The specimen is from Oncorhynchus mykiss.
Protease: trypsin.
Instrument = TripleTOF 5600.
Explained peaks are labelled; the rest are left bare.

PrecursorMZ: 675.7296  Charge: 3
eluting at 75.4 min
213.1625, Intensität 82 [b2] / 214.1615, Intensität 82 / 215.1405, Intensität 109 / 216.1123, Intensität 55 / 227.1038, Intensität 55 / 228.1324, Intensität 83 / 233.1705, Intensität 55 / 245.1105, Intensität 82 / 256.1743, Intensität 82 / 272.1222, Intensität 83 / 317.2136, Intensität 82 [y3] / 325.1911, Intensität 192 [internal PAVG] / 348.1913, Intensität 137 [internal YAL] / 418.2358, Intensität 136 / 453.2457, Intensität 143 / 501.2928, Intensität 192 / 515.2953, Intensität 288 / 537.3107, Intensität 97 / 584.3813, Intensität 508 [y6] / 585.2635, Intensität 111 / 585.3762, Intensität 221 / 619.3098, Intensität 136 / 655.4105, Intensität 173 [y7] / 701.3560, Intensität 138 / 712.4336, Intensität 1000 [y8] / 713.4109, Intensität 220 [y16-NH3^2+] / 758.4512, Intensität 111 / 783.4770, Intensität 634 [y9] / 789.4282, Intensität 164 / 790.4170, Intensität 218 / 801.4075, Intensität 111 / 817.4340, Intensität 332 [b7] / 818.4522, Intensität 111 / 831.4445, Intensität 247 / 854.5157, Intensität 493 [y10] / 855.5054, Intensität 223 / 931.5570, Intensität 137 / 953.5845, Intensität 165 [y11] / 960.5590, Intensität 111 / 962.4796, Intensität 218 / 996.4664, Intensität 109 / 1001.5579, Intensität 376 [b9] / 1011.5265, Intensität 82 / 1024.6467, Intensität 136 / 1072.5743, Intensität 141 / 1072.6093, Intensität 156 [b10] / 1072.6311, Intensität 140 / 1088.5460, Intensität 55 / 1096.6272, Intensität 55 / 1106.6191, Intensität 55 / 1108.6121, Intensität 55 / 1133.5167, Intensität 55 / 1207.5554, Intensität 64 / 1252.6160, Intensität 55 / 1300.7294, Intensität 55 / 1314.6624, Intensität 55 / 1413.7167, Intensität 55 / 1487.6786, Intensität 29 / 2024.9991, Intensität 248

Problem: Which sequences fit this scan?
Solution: {"LVQIEYALAAVAAGAPAVGIK": "99%"}

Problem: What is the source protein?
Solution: Proteasome subunit alpha type (LOC110488063, A0A8C7NQS8), residues 39 to 59 (other genes whose proteins hold it: 2).